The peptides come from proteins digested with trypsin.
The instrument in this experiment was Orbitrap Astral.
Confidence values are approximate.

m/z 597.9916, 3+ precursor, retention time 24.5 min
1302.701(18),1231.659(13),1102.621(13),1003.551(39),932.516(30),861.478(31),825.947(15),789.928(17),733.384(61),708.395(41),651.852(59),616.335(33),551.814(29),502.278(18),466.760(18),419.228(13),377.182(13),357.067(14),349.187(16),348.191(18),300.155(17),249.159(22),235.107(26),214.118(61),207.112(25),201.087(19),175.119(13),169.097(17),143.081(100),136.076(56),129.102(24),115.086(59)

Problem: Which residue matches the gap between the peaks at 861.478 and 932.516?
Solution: Gap of 71.038 observed, consistent with residue mass 71.037 for alanine (A).

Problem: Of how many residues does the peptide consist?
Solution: A total of 18 residues.

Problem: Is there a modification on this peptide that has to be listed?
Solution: No modification to report.

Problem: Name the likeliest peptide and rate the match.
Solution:
  AAAYIAEVAAKGETIASR - 0.99

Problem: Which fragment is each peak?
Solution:
143.081 b2
214.118 b3
733.384 y7
651.852 y13++
115.086 a2
136.076 imm Y
708.395 y14++
1003.551 y10
616.335 y12++
861.478 y8
932.516 y9
551.814 y11++
235.107 AY internal
207.112 AY-CO internal
201.087 AE internal
348.191 AYI internal
502.278 y10++
1302.701 y13
466.760 y9++
789.928 y15++
300.155 AEV internal
349.187 a4
419.228 AAYI internal
1231.659 y12
175.119 y1
377.182 b4
1102.621 y11

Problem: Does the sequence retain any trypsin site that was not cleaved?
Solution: 1 (after K11).